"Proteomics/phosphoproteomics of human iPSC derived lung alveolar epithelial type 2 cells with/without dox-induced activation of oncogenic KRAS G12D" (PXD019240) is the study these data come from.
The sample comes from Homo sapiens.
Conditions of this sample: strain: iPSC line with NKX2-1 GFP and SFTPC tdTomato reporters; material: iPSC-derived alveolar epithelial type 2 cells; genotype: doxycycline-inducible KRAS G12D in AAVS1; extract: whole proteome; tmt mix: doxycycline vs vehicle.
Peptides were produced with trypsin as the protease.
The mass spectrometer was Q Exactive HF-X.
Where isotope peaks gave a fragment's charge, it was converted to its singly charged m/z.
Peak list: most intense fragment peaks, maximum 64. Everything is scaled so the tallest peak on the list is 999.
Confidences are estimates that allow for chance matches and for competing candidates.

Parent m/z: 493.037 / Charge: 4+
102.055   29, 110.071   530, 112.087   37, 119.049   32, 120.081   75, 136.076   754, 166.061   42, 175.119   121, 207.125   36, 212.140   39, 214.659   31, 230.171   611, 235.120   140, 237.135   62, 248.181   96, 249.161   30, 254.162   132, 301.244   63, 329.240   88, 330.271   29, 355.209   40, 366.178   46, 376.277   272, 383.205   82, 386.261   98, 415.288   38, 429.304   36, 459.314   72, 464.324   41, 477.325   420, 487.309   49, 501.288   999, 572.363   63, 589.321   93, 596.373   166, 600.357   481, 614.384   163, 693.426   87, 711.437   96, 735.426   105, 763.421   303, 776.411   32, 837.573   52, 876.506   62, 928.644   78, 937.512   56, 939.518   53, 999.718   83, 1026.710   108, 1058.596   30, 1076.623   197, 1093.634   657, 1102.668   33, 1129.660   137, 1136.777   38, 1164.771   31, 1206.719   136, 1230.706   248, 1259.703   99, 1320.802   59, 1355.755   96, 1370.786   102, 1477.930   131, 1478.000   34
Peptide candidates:
1. [TMT6plex]-VGDVYIPREPHTK[TMT6plex] 99%
Mods: a TMT 6/10/11-plex tag on the N-terminus and a TMT 6/10/11-plex tag on K13; Elemental formula: C84[13C]8H147N21[15N]2O24; Calculated monoisotopic mass: 1968.1198 Da; Bonds covered: 11 of 12; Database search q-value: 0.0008; Protein's organism: Homo sapiens; Observed mass: 1968.119 Da; Order not shown by the fragments: P7-R8
Ion assignments: 501.288 b3; 136.076 immonium Y; 1093.634 y7; 230.171 whole tag; 110.071 immonium H; 600.357 b4; 477.325 y2; 763.421 b5; 376.277 y1; 596.373 y3-H2O; 614.384 y3; 235.120 PH internal; 1129.660 b8; 1206.719 y8; 254.162 PR internal; 735.426 a5; 386.261 b2; 1355.755 b10; 711.437 y4; 329.240 b1; 693.426 y4-H2O; 383.205 PRE internal; 459.314 y2-H2O; 572.363 a4; 301.244 a1; 876.506 b6; 112.087 immonium R-NH3; 207.125 PH-CO internal; 102.055 immonium E